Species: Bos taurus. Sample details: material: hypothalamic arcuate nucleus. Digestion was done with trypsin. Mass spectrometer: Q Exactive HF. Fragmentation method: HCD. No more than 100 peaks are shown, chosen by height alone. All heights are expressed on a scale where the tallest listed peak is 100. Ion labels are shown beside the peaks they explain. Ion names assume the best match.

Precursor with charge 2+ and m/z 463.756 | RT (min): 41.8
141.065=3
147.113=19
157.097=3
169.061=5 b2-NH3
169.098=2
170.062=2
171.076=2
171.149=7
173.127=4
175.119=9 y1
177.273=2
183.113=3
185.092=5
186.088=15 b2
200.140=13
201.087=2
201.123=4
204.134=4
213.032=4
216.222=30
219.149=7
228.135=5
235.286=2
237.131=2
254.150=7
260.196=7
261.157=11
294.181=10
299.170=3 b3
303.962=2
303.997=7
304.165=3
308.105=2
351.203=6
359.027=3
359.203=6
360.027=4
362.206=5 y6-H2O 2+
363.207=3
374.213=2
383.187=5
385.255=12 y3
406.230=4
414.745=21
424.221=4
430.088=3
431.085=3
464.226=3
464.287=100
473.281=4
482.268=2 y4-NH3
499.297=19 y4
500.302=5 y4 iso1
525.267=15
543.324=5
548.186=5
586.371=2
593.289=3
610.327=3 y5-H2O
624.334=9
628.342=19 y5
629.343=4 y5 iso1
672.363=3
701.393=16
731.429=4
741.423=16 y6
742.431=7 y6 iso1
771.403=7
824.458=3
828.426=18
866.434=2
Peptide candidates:
1. ANLENPLR (0.99)
Modifications: none | Formula: C39H67N13O13 | Theoretical neutral mass: 925.4981 Da | Share of listed intensity explained: 22% | Cleavages seen: 5 of 7 | Source protein: Pyruvate dehydrogenase protein X component (PDHX, P22439) | Location: 492-499 | Organism: Bos taurus | Neutral mass: 925.497 Da
Another precursor seems to contribute: VGFVTYNK/2 at m/z 464.25, with y1 (147.113); b2 (157.097); y2 (261.157); b3 (304.165); y3 (424.221); y4 (525.267); y5 (624.334); y6 (771.403); y7 (828.426)